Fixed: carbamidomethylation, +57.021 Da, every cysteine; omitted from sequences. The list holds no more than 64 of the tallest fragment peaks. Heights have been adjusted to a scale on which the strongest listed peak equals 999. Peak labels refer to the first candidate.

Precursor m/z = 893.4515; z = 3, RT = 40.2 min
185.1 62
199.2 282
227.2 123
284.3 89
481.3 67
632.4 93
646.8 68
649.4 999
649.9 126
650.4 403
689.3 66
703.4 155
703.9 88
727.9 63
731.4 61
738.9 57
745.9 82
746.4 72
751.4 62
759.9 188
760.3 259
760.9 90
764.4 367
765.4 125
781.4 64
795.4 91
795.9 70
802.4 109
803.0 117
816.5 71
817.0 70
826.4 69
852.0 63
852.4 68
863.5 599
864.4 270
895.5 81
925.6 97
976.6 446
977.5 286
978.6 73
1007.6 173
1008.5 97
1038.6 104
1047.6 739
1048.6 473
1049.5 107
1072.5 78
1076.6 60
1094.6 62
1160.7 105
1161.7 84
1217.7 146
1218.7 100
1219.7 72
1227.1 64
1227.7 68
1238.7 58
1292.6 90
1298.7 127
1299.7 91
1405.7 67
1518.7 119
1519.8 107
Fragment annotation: a2 at 199.2; b2 at 227.2; b3 at 284.3; y4 at 481.3; y6-NH3 at 632.4; y6 at 649.4; b12^2 at 649.9; b13^2 at 731.4; y7-H2O at 746.4; b14^2 at 760.3; y7 at 764.4; y7 13C at 765.4; b7 at 795.4; b15^2 at 816.5; b16^2 at 852.0; y8 at 863.5; y8 13C at 864.4; y9 at 976.6; y9 13C at 977.5; b9 at 1007.6; b9 13C at 1008.5; y10 at 1047.6; y10 13C at 1048.6; b10-H2O at 1076.6; b10 at 1094.6; y11 at 1160.7; y11 13C at 1161.7; y12 at 1217.7; y12 13C at 1218.7; b12 at 1298.7; b12 13C at 1299.7; b14 at 1518.7; b14 13C at 1519.8
Candidate sequences:
1. LIGMDQHVLSGM(+15.99)YGIAIVDPANGYK (confident, 99%)
Precursor mass error: +3.1 ppm; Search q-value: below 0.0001; Observed mass: 2677.333 Da

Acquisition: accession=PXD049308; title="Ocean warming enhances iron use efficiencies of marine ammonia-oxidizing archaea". The origin of the sample is Nitrosopumilus maritimus SCM1. Sample details: strain: SCM1; material: whole cells; medium: trace metal clean medium with 1 mM ammonia. Enzyme: trypsin. Instrument = Orbitrap Fusion. The fragment scans are low resolution (about ±0.5 m/z).